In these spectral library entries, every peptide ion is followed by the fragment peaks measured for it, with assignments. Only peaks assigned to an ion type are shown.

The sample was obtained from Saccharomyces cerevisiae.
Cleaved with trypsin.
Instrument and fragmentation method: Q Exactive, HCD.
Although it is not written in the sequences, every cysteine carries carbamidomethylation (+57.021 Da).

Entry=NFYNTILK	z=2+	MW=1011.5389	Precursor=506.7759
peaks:
> 74.0605 0.041 "imm T"
> 84.0810 0.143 "imm K-17"
> 86.0967 1.000 "imm L/I"
> 87.0555 0.085 "a1"
> 120.0805 0.368 "imm F"
> 129.1020 0.211 "y1-18"
> 130.0860 0.128 "y1-17"
> 136.0753 0.141 "imm Y"
> 147.1122 0.205 "y1"
> 187.1433 0.103 "internal TI-28"
> 197.1275 0.037 "internal TI-18"
> 198.0868 0.013 "internal NT-18"
> 215.1382 0.073 "internal TI"
> 216.0965 0.028 "internal NT"
> 234.1230 0.360 "a2"
> 260.1957 0.148 "y2"
> 262.1175 0.014 "b2"
> 278.1118 0.033 "internal YN"
> 311.1714 0.029 "internal NTI-18"
> 329.1813 0.036 "internal NTI"
> 361.1490 0.042 "internal YNT-18"
> 373.2795 0.015 "y3"
> 379.1608 0.059 "internal YNT"
> 474.3274 0.051 "y4"
> 588.3694 0.087 "y5"
> 751.4309 0.133 "y6"
END
Probability correct: 99%